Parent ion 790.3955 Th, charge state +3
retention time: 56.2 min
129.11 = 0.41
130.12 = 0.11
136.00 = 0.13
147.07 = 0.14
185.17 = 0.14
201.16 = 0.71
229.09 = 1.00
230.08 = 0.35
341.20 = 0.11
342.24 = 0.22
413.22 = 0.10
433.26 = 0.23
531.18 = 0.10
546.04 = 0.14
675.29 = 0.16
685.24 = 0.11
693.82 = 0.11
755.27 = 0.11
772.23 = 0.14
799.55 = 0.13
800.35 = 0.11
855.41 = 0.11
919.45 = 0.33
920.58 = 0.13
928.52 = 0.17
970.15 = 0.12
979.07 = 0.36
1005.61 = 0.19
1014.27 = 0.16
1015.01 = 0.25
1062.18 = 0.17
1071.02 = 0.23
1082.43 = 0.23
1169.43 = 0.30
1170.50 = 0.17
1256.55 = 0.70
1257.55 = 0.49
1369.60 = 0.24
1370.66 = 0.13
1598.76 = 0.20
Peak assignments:
147.07  y1 +K
433.26  y4 +SKA
675.29  y6 +EL
919.45  y8 +ED
1082.43  y9 +Y
1169.43  y10 +S
1256.55  y11 +S
1369.60  y12 +I
685.24  y12++
1598.76  y14 +TQ
928.52  y16++ +QE
979.07  y17++ +T
1014.27  y18++ +A
1071.02  y19++ +I
229.09  b2 +VE
342.24  b3 +I
413.22  b4 +A
129.11  y1-H2O
970.15  y17-H2O++
1005.61  y18-H2O++
1062.18  y19-H2O++
201.16  a2
855.41  b8-NH3 or y15-H2O++
136.00  immonium Y
920.58  y8 isotope
1170.50  y10 isotope
1257.55  y11 isotope
1370.66  y12 isotope
Sequence: VEIATQETQISSYEDELSKAK
Confidence in the match: firm
Other contenders: none found
Mods: none
Formula: C101H165N25O40
Share of listed intensity explained: 81%
Bond coverage: 13 of 20
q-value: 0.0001
Source protein: Epidermal growth factor receptor substrate 15 isoform X1 (eps15.S, A0A8J0V6Y6)
Protein positions: 469-489
Organism: Xenopus laevis
Measured neutral mass: 2368.165 Da

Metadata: The biological material was derived from Xenopus laevis. Recorded for this sample: material: egg extract; extract: biotinylated H3.3 N-terminal tail peptide pull-down, streptavidin beads. The enzyme used for digestion was trypsin. Measured on Orbitrap Fusion (HCD). MS2 resolution: low (0.5 m/z tolerance).